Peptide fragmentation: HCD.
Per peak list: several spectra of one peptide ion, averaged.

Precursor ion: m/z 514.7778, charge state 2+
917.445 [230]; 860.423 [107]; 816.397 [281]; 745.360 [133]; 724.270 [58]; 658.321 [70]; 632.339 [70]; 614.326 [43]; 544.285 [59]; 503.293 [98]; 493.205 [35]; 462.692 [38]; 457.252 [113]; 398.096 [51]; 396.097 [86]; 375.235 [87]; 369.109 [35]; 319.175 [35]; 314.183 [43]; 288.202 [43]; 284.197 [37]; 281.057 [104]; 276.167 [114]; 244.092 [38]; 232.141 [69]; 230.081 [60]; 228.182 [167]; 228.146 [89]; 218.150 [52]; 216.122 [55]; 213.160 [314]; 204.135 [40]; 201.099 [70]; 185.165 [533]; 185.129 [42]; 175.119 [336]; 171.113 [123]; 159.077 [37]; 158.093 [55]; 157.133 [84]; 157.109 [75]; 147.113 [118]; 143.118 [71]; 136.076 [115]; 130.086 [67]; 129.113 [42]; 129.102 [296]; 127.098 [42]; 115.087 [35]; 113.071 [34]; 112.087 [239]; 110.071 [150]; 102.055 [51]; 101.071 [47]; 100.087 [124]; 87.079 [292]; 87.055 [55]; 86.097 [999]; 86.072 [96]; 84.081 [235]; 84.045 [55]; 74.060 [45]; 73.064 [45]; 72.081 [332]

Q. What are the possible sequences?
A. VLASNSPANR
Posterior probability: 0.99

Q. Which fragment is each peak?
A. {"L/I immonium": 86.10, "a2": 185.17, "y1": 175.12, "V immonium": 72.08, "b2": 213.16, "y8": 816.40, "R-17 immonium": 112.09, "y7": 745.36, "y4": 457.25, "int LA-28": 157.13, "y1-18": 157.11, "y5": 544.29, "N immonium": 87.06, "y1-17": 158.09, "R immonium": 129.11, "int LA": 185.13, "b3": 284.20, "int AS": 159.08}

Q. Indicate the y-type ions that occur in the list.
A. y1, y4, y5, y7 and y8.

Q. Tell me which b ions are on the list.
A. b2 and b3.

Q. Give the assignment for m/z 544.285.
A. For m/z 544.285, the assignment is y5: the last 5 residues (SPANR), charge 1+.